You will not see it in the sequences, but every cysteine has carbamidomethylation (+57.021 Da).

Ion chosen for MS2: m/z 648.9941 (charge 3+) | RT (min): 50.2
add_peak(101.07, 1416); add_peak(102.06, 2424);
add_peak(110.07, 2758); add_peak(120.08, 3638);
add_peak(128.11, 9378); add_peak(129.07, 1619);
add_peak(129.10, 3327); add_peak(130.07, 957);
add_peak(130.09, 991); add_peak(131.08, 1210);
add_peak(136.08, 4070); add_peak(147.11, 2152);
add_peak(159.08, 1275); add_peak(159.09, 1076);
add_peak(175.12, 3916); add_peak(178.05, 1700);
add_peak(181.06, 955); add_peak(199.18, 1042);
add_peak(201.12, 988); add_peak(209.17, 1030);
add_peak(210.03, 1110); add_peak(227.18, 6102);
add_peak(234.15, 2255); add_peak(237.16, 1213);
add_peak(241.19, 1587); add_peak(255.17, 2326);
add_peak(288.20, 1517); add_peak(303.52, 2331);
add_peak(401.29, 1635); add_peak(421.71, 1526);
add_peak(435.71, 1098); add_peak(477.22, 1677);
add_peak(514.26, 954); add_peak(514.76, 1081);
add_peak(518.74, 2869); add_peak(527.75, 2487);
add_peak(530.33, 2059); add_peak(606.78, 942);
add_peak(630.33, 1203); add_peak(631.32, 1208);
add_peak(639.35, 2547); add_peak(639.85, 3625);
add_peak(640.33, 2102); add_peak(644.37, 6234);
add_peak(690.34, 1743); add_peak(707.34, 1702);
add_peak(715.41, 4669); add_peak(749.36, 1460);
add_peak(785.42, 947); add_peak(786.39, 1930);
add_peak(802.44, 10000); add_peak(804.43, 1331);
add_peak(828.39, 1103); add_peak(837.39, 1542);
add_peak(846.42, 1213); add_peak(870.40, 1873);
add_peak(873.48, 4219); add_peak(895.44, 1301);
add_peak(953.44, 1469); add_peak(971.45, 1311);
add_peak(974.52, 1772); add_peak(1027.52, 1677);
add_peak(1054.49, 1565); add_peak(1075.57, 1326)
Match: (ac)-LVEEHGYTTASANELLR
Confidence: 0.80
Other contenders: other (confidence 0.20)
Neutral mass: 1943.960 Da
Peaks accounted for: y1 +R (175.12); y2 +L (288.20); y3 +L (401.29); y4 +E (530.33); y5 +N (644.37); y6 +A (715.41); y7 +S (802.44); y8 +A (873.48); y9 +T (974.52); y10 +T (1075.57); y16^2 (895.44); b2 +(ac)-LV (255.17); b6 (707.34); b7 +Y (870.40); b7^2 (435.71); b8 +T (971.45); y7-NH3 (785.42); y15-NH3^2 (837.39); b2-H2O (237.16); b8-H2O (953.44); b8-H2O^2 (477.22); b9-H2O (1054.49); b9-H2O^2 (527.75); b11-H2O^2 (606.78); a1 (128.11); a2 (227.18); AS-CO internal (131.08); AS internal (159.08); imm(E) (102.06); imm(H) (110.07); imm(Y) (136.08)

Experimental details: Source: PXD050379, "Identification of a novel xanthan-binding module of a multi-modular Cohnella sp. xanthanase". The biological source of the sample is Cohnella sp. The sample: strain: 56 VKM B-36720; genome: JAZDQE000000000; material: culture supernatant (secretome); extract: in-gel tryptic digest. Protein cleavage by trypsin. The instrument in this experiment was Q Exactive HF; ions were fragmented by HCD.